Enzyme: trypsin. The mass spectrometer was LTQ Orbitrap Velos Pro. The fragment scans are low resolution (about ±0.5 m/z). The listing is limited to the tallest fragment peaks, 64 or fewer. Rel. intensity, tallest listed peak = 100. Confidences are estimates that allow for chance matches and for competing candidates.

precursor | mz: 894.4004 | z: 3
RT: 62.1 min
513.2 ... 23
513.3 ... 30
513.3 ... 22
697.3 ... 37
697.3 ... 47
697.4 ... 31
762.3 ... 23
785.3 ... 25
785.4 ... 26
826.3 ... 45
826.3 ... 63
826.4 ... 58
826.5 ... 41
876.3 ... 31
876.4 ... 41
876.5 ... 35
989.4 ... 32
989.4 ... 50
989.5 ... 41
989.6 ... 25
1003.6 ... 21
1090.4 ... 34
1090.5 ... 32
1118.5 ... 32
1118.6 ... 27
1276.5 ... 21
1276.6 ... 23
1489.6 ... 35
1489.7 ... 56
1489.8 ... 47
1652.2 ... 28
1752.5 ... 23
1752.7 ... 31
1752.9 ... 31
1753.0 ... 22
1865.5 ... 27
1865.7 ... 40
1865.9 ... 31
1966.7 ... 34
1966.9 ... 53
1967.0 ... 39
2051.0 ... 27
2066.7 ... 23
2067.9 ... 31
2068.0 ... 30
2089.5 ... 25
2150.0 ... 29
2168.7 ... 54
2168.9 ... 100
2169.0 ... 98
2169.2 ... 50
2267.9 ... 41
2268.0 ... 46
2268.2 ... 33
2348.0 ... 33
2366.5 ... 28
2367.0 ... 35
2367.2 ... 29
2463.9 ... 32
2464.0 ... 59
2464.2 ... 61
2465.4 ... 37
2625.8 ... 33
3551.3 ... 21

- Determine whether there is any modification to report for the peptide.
  Affirmative: oxidation on M23.

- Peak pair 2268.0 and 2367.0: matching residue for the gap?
  The distance between the peaks is 99.0, which fits the residue mass of valine (V), 99.1.

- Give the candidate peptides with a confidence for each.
  TGGVVVTTTGDGGSSEGETYEAM(+15.99)NFAK [firm]

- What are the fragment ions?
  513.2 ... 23 unknown
513.3 ... 30 b6
513.3 ... 22 unknown
697.3 ... 37 unknown
697.3 ... 47 y6
697.4 ... 31 unknown
762.3 ... 23 unknown
785.3 ... 25 unknown
785.4 ... 26 unknown
826.3 ... 45 unknown
826.3 ... 63 y7
826.4 ... 58 unknown
826.5 ... 41 unknown
876.3 ... 31 unknown
876.4 ... 41 unknown
876.5 ... 35 unknown
989.4 ... 32 unknown
989.4 ... 50 y8
989.5 ... 41 unknown
989.6 ... 25 unknown
1003.6 ... 21 unknown
1090.4 ... 34 y9
1090.5 ... 32 unknown
1118.5 ... 32 unknown
1118.6 ... 27 unknown
1276.5 ... 21 y11 or b15
1276.6 ... 23 unknown
1489.6 ... 35 unknown
1489.7 ... 56 unknown
1489.8 ... 47 unknown
1652.2 ... 28 unknown
1752.5 ... 23 unknown
1752.7 ... 31 unknown
1752.9 ... 31 unknown
1753.0 ... 22 unknown
1865.5 ... 27 unknown
1865.7 ... 40 y18
1865.9 ... 31 unknown
1966.7 ... 34 unknown
1966.9 ... 53 y19
1967.0 ... 39 unknown
2051.0 ... 27 unknown
2066.7 ... 23 unknown
2067.9 ... 31 unknown
2068.0 ... 30 y20
2089.5 ... 25 unknown
2150.0 ... 29 unknown
2168.7 ... 54 unknown
2168.9 ... 100 y21
2169.0 ... 98 unknown
2169.2 ... 50 unknown
2267.9 ... 41 unknown
2268.0 ... 46 y22
2268.2 ... 33 unknown
2348.0 ... 33 unknown
2366.5 ... 28 unknown
2367.0 ... 35 y23
2367.2 ... 29 unknown
2463.9 ... 32 unknown
2464.0 ... 59 unknown
2464.2 ... 61 b25
2465.4 ... 37 b25 M+1
2625.8 ... 33 unknown
3551.3 ... 21 unknown

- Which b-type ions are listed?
  b6 and b25.